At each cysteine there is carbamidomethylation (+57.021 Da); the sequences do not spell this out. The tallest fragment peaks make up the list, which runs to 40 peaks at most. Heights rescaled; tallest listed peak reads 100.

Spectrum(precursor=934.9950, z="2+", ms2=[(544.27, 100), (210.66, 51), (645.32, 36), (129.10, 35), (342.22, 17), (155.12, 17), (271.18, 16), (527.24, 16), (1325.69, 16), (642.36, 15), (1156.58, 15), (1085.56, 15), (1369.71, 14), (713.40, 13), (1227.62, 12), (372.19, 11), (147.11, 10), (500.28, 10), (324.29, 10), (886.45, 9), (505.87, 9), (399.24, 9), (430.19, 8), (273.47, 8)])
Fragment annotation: 147.11 -> y1 +K, 544.27 -> y5, 645.32 -> y6 +T, 886.45 -> y9 +AAV, 1085.56 -> y12 +GAA, 1156.58 -> y13 +A, 1227.62 -> y14 +A, 1369.71 -> y16 +AA, 271.18 -> b3 +KAA, 342.22 -> b4 +A, 399.24 -> b5 +G, 500.28 -> b6 +T, 642.36 -> b8 +AA, 713.40 -> b9 +A, 1325.69 -> b17, 129.10 -> y1-H2O, 430.19 -> y4-NH3, 527.24 -> y5-NH3
Rank 1: KAAAGTAAAAGAAAAVTPNGEK
Confidence in the match: very high
Formula: C78H133N25O28
Theoretical neutral mass: 1867.9752 Da
Explained intensity: 78%
Backbone bonds with an ion: 11 of 21
From protein: Hypothetical membrane associated protein (H16_A2637, Q0K8F2)
Species: Cupriavidus necator
Observed mass: 1867.975 Da

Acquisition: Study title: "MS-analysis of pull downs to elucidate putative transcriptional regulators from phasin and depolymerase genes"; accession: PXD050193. The sample was obtained from Cupriavidus necator H16. Sample details: strain: Re2058/pCB113 (derived from H16); material: promoter pull-down eluate from crude protein extract; medium: mineral salts medium with canola oil and urea; treatment: promoter DNA pull-down. The digest was prepared with trypsin. The data come from Q Exactive HF. The software merged each recognised isotope cluster into one peak at charge 1.